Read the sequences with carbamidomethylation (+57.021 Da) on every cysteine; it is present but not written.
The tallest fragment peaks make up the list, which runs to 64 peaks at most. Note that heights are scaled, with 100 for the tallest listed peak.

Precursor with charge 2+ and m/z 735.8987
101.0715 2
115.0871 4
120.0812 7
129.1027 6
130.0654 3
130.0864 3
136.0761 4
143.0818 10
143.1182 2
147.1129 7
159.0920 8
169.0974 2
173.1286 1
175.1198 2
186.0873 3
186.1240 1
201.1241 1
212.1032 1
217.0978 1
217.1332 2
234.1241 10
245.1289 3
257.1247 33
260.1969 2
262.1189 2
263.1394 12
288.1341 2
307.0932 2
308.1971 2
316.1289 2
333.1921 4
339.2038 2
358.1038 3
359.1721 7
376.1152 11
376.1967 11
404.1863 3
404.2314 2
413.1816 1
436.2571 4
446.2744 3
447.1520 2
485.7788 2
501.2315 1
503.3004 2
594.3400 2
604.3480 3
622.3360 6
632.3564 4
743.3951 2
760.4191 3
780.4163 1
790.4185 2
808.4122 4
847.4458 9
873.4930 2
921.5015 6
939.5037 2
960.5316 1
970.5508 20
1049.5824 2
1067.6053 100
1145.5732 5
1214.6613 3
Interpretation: AANFPPLQWWLK (very high, 99%)
Mods: none
Molecular formula: C74H103N17O15
Precursor error: +0.6 ppm
Measured neutral mass: 1469.783 Da
Matched peaks:
- y1, 147.1129
- y2, 260.1969
- y3, 446.2744
- y4, 632.3564
- y5, 760.4191
- y6, 873.4930
- y7, 970.5508
- y7^2+, 485.7788
- y8, 1067.6053
- y9, 1214.6613
- b2, 143.0818
- b3, 257.1247
- y1-H2O, 129.1027
- y1-NH3, 130.0864
- y5-NH3, 743.3951
- a2, 115.0871
- internal-AN, 186.0873
- internal-FP-CO, 217.1332
- internal-NF-CO, 234.1241
- internal-FP, 245.1289
- internal-NF, 262.1189
- internal-PPL, 308.1971
- internal-PLQ, 339.2038
- internal-NFP, 359.1721
- internal-PPLQ, 436.2571
- internal-PPLQW, 622.3360
- internal-PPLQWW, 808.4122
- imm. Q, 101.0715
- imm. F, 120.0812
- imm. W, 159.0920

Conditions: Sample species: Trypanosoma brucei. The study asks which proteins lie close to the flagellar tip protein CARP3, which is needed for social motility and tsetse fly salivary gland colonization in Trypanosoma brucei. Experimental condition: material: cells; time: bloodstream form. Protease for the digest: trypsin. These spectra were measured on Q Exactive. Fragments with a clear isotope pattern were recalculated as singly charged ions.